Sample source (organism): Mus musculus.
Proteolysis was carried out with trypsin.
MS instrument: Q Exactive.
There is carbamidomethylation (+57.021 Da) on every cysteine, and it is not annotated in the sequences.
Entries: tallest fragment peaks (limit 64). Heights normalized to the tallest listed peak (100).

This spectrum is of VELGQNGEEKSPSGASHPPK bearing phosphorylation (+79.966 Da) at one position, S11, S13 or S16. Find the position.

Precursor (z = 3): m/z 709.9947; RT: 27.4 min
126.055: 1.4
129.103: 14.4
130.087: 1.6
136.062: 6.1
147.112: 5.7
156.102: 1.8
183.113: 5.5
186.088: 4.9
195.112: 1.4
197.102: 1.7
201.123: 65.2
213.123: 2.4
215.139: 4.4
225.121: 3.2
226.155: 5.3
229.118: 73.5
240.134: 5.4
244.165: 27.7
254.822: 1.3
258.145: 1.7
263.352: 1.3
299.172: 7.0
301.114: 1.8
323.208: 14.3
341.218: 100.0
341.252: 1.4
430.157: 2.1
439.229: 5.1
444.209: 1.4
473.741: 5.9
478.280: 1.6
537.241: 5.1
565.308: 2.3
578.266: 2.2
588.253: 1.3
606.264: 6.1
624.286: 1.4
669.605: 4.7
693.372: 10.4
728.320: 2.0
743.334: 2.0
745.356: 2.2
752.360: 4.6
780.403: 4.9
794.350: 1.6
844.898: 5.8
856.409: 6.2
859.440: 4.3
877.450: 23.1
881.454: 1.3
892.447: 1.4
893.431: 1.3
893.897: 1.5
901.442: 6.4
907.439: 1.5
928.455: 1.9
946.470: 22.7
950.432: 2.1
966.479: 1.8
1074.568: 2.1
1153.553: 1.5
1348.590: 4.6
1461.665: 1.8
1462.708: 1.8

The modification is on S11: VELGQNGEEKS(ph)PSGASHPPK. Ion evidence (y9++ at 439.229, y8 at 780.403 and y9 at 877.450) fits S11, not S13. Supporting ion data: y9++ at 439.229, y7 at 693.372 and y9 at 877.450. Fit: S11, not S16.

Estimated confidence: 99%
Ions assigned: y1-H2O = 129.103, y1-NH3 = 130.087, y1 = 147.112, int(GQ) = 186.088, int(PP) = 195.112, a2 = 201.123, y2-H2O = 226.155, b2 = 229.118, int(EK-H2O) = 240.134, y2 = 244.165, int(EK) = 258.145, int(LGQ) = 299.172, int(NGE) = 301.114, y3-H2O = 323.208, y3 = 341.218, int(NGEE) = 430.157, y9++ = 439.229, int(GEEK) = 444.209, y10-H3PO4++ = 473.741, y4 = 478.280, int(PSGASH) = 537.241, y5 = 565.308, y11-NH3++ = 578.266, y7 = 693.372, y15-H3PO4++ = 752.360, y8 = 780.403, y17-H3PO4++ = 844.898, y9-H2O = 859.440, y9 = 877.450, y17++ = 893.897, y18-H3PO4++ = 901.442, y10-H3PO4 = 946.470, y18++ = 950.432, y11-H3PO4 = 1074.568, b11-H3PO4 = 1153.553, b12 = 1348.590